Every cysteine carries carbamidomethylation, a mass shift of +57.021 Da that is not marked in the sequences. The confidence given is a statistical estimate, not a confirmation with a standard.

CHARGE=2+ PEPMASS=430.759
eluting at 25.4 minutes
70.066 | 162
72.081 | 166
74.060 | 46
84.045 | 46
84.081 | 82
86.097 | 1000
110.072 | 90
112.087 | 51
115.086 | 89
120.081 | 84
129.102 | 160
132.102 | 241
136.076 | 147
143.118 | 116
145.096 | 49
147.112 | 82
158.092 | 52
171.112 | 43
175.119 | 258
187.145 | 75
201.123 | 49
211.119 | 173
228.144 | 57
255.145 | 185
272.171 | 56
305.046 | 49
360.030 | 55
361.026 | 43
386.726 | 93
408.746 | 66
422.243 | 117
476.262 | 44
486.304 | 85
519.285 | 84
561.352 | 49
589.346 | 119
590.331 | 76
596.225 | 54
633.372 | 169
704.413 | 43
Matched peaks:
175.12 y1 +R
272.17 y2 +P
486.30 y4 +TL
633.37 y5 +F
228.14 b2 +AR
476.26 b4 +FT
589.35 b5 +L
158.09 y1-NH3
255.15 y2-NH3
386.73 y6-NH3²⁺
211.12 b2-NH3
561.35 a5
422.24 prec-NH3²⁺
70.07 imm P
74.06 imm T
86.10 imm L/I
112.09 imm R-NH3
120.08 imm F
Rank 1: ARFTLPR
Posterior probability: 98%
Formula: C39H65N13O9 | Calculated monoisotopic mass: 859.5028 Da | Residues whose order the peaks leave open: A1-R2

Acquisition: Peptides were produced with trypsin as the protease.